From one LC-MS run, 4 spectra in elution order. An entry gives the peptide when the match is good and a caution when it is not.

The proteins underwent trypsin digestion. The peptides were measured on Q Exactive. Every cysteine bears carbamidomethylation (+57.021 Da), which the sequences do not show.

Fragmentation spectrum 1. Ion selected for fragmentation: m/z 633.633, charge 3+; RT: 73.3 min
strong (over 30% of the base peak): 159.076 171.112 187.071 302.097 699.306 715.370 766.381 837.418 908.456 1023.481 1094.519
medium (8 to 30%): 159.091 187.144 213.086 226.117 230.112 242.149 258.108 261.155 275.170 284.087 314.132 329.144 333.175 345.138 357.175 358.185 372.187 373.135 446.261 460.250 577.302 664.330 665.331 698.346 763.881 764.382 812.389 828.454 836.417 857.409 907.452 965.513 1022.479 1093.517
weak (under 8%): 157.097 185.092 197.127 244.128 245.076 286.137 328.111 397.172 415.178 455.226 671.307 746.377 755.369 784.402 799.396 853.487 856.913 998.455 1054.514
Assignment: unidentified
Neutral mass: 1897.877 Da

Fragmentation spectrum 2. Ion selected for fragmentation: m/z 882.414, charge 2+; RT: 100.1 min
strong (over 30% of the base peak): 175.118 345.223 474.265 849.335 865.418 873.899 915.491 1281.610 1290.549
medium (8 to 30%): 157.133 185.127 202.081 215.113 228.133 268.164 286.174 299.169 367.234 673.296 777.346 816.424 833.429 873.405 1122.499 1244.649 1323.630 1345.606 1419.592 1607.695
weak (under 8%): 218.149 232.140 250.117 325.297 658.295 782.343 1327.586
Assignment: LANYYSDVNIDEIGR with a sodium ion in place of a proton (+21.982 Da); the site is not settled - 90%
Neutral mass: 1762.813 Da
Peak annotations:
  157.13 a2
  175.12 y1
  185.13 b2
  215.11 y2-NH3
  228.13 int NI
  232.14 y2
  299.17 b3
  345.22 y3
  474.27 y4
  816.42 y7
  849.34 b7
  873.41 precursor-H2O++
  873.90 precursor-NH3++
  915.49 y8
  1122.50 y10-NH3
  1290.55 b11
  1419.59 b12

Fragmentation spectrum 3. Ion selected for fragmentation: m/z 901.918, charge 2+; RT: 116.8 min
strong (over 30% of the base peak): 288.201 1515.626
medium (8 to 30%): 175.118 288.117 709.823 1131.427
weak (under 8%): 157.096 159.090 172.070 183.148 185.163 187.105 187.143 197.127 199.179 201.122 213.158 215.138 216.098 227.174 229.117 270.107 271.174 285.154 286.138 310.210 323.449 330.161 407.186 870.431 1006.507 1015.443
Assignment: no peptide assigned
Neutral mass: 1801.821 Da

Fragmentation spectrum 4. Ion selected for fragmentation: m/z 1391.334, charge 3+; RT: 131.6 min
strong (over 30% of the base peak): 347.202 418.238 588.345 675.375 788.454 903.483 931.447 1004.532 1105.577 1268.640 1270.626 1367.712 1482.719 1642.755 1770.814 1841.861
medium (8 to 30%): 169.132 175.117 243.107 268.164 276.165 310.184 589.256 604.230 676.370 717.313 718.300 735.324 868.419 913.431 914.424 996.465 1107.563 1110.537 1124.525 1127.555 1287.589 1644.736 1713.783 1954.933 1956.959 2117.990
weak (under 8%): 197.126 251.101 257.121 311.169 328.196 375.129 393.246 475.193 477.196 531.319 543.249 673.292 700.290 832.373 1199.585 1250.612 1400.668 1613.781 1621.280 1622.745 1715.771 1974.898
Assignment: none found
Neutral mass: 4170.980 Da